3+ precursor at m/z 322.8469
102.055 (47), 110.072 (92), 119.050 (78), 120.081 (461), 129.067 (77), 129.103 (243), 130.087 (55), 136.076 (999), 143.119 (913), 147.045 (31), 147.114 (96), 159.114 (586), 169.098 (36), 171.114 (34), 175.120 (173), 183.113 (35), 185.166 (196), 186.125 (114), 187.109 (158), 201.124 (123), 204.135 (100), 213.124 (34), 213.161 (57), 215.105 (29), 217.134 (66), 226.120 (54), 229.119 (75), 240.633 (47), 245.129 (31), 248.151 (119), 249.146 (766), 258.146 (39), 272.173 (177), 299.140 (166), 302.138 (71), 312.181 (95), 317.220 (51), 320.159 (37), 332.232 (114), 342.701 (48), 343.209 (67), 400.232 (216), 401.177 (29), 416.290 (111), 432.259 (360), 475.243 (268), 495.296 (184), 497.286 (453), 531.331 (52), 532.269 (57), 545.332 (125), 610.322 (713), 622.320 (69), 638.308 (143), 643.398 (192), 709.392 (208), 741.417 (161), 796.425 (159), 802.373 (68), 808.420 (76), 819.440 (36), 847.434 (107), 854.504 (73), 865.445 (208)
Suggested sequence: [Carbamidomethyl]-LSVDYGKK 0.65; or [Carbamidomethyl]-LSVDYKGK 0.15; or other 0.20
Fragment assignments under the best match: 129.10 y1-H2O; 130.09 y1-NH3; 136.08 imm. Y; 143.12 a1; 147.11 y1; 171.11 b1; 248.15 y4 2+; 258.15 b2; 302.14 internal SVD; 332.23 y3; 495.30 y4; 610.32 y5; 709.39 y6; 796.43 y7

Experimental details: Taxon: Homo sapiens. For digestion, trypsin was used. Spectra from Orbitrap Exploris 480. The peak lists were processed by MaxQuant, which moves fragments of known charge to their 1+ m/z.